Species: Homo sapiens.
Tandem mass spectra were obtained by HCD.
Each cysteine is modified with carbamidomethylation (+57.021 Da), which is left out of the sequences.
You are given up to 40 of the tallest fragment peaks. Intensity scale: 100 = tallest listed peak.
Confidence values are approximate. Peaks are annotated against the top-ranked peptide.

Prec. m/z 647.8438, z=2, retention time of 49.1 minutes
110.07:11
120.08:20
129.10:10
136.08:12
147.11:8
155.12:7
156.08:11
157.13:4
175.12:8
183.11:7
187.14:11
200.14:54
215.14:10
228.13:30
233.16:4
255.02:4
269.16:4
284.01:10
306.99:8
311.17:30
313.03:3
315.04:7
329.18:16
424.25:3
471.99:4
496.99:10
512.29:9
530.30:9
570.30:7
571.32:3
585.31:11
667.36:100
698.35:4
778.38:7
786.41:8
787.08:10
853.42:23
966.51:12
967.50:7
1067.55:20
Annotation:
- y1, 156.08
- y2, 269.16
- y5, 570.30
- y6, 667.36
- y8, 853.42
- y9, 966.51
- y10, 1067.55
- b2, 228.13
- b3, 329.18
- b3-H2O, 311.17
- b4-H2O, 424.25
- a2, 200.14
- internal-IT-CO, 187.14
- internal-IT, 215.14
- internal-PPGFL, 512.29
- H immonium, 110.07
- F immonium, 120.08
Best hit: NITLGEPPGFLH (99%)
PTMs: none
Chemical formula: C60H91N15O17
Intensity explained: 69%
Neutral mass: 1293.673 Da
Order not fixed by the main ion series: N1-I2, G5-E6, P8-F10